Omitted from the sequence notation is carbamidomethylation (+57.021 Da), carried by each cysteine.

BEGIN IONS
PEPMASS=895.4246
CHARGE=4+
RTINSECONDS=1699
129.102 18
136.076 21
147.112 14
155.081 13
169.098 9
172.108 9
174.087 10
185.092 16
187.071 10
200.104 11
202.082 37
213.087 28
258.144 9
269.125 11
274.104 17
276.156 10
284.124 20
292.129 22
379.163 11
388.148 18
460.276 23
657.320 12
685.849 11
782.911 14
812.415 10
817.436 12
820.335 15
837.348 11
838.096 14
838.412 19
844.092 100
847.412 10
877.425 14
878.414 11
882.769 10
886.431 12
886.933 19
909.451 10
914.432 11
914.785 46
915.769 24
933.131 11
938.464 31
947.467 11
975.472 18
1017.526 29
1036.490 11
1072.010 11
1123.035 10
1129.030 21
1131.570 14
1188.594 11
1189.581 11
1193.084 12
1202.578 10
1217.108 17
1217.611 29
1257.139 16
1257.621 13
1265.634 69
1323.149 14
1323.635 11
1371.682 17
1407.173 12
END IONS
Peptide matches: {"NSGESYQAPDPGNGSIQRPYQDTVAENKDALEK": 0.90}
Mods: none; Elemental formula: C150H232N44O58; Calculated monoisotopic mass: 3577.6557 Da; Intensity explained: 65%; Precursor neutral mass: 3577.669 Da
Interpreted peaks:
129.102,y1-18
136.076,imm Y
147.112,y1
155.081,PG internal
169.098,AP internal
172.108,QA-28 internal
174.087,a2
185.092,PD-28 internal
187.071,GE internal
200.104,QA internal
202.082,b2
213.087,PD internal
258.144,y2-18
269.125,PGN internal
274.104,SGE internal
276.156,y2
284.124,APD internal
292.129,YQ internal
379.163,SYQ internal
388.148,b4
460.276,y4
817.436,y7
837.348,b8
844.092,y23^3+
914.785,y25^3+
938.464,y26^3+
1017.526,y9
1131.570,y20^2+
1188.594,y21^2+
1217.108,y22^2+
1217.611,y22^2+ isotope
1265.634,y23^2+
1323.149,y24^2+
1371.682,y25^2+

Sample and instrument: Sample details: run type: standard. MS2 fragmentation method: HCD. The sample consists of synthetic peptides.